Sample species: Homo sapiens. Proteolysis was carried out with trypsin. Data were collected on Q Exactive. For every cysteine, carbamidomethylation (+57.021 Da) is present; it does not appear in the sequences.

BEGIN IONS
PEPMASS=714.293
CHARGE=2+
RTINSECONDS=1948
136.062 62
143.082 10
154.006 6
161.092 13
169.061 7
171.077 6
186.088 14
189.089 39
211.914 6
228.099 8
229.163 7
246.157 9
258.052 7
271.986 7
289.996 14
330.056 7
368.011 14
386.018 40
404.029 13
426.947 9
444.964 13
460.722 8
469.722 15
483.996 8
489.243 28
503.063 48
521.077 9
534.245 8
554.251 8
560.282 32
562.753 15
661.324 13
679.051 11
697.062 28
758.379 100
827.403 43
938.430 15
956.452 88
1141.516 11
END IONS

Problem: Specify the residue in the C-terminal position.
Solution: R (arginine).

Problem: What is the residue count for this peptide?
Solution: 13 amino acid residues.

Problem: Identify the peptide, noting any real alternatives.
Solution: STGQES[Phospho]PTAENAR
Certainty: 0.99

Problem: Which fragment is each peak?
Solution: 161.092 is a(2), 171.077 is b(2)-H2O, 186.088 is internal-GQ, 189.089 is b(2), 228.099 is b(3)-H2O, 246.157 is y(2), 489.243 is y(4), 560.282 is y(5), 661.324 is y(6), 758.379 is y(7), 827.403 is y(8)-H3PO4, 956.452 is y(9)-H3PO4, 1141.516 is y(11)-H3PO4

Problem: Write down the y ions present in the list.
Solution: y2, y4, y5, y6 and y7.

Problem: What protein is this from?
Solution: Ribosomal biogenesis protein LAS1L (LAS1L, Q9Y4W2), residues 612 to 624.